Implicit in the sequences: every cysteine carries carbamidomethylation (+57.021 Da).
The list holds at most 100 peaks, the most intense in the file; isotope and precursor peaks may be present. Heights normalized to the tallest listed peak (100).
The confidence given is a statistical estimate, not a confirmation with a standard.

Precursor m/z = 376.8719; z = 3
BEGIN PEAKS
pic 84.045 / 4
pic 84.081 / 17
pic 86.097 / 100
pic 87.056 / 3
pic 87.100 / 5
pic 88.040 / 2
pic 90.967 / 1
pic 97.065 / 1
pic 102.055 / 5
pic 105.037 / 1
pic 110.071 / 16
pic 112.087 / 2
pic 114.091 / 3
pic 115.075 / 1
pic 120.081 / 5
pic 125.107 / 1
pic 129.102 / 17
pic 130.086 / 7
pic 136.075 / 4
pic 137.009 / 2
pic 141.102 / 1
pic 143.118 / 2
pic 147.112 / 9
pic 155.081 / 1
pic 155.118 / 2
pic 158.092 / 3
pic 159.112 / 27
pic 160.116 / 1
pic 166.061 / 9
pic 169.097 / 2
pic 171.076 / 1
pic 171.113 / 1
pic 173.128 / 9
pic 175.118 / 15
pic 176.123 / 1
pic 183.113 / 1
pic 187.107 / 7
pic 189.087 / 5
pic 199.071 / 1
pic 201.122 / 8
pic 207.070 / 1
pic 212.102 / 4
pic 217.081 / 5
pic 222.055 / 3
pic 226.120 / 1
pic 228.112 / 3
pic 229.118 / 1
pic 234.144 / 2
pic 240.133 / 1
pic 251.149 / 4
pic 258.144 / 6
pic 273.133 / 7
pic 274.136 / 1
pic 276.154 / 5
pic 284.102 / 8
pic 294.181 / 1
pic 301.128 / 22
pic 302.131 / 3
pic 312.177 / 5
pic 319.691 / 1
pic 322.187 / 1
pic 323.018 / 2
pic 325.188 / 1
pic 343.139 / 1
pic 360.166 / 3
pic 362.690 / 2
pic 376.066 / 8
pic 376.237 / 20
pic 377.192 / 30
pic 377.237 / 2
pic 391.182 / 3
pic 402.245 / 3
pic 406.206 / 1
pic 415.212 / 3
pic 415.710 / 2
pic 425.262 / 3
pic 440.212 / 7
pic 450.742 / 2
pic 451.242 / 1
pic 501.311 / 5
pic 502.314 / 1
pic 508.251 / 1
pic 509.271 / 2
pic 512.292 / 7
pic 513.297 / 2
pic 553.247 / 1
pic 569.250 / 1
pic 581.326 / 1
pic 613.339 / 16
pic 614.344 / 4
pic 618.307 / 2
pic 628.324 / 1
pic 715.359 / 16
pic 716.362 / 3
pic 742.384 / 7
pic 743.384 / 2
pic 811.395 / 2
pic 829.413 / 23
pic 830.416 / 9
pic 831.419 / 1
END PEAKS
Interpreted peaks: 86.097: Imm-L/I | 159.112: SV-CO internal | 829.413: y7 | 110.071: Imm-H | 613.339: y5 | 175.118: y1 | 173.128: a2 | 830.416: y7 isotope | 201.122: b2 | 512.292: y4 | 187.107: SV internal | 742.384: y6 | 87.100: Imm-L/I isotope | 312.177: y2 | 102.055: Imm-E | 217.081: SE internal | 189.087: TS internal | 84.045: Imm-E-H2O | 614.344: y5 isotope | 251.149: LH internal | 415.212: y7(2+) | 158.092: y1-NH3 | 425.262: y3 | 362.690: y6-H2O(2+) | 743.384: y6 isotope | 169.097: SV-H2O internal | 112.087: Imm-R-NH3 | 811.395: y7-H2O | 415.710: y7(2+) isotope | 513.297: y4 isotope | 183.113: b2-H2O | 171.076: TS-H2O internal | 199.071: SE-H2O internal | 831.419: y7 2nd isotope | 406.206: y7-H2O(2+) | 160.116: SV-CO internal isotope | 176.123: y1 isotope
Match: LSVSETSLHR, 99%
PTMs: none | Formula: C47H81N15O17 | Theoretical neutral mass: 1127.5935 Da | Error: +0.3 ppm | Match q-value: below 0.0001 | Neutral mass: 1127.594 Da

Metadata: Organisms in this study: Macaca mulatta and Rattus norvegicus. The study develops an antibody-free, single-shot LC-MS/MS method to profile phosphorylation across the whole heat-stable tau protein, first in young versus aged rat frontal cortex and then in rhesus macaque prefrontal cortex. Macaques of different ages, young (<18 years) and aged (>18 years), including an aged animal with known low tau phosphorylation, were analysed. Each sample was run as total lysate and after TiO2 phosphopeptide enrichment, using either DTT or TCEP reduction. Sample conditions: material: dorsolateral prefrontal cortex; time: 15.5 years of age; age group: young; extract: heat-stable fraction, total lysate (unenriched). The enzyme used for digestion was trypsin. Acquired on Q Exactive.